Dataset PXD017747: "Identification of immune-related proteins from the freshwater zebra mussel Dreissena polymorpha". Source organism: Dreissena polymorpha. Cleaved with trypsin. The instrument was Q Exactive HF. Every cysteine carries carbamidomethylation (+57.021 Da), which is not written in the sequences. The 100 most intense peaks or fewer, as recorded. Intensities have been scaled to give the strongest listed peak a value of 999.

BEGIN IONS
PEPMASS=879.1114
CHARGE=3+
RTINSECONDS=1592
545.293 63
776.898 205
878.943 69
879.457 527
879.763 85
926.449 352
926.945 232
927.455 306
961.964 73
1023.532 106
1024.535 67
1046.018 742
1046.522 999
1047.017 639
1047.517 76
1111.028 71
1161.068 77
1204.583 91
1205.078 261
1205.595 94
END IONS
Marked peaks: y12 = 1023.53, y18^2+ = 776.90, y21^2+ +PSD = 926.45, y22^2+ +A = 961.96, y24^2+ +PA = 1046.02, y26^2+ +TE = 1161.07, y27^2+ +S = 1204.58, b5 = 545.29, y21^2+ 13C = 926.95, y21^2+ 13C2 = 927.46, y12 13C = 1024.54, y24^2+ 13C = 1046.52, y24^2+ 13C2 = 1047.02, y24^2+ 13C3 = 1047.52
Proposed sequence: KVSTEPAAPSDSAASGRPPAGGGVANAGR
ID confidence: 0.90
Chemical formula: C108H179N37O40
Theoretical neutral mass: 2634.3110 Da
Precursor error: +0.5 ppm
Bond coverage: 7 of 28
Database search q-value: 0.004
Protein: WH1 domain-containing protein (DPMN_088848, A0A9D4KVA4)
Location: 267-295
Species: Dreissena polymorpha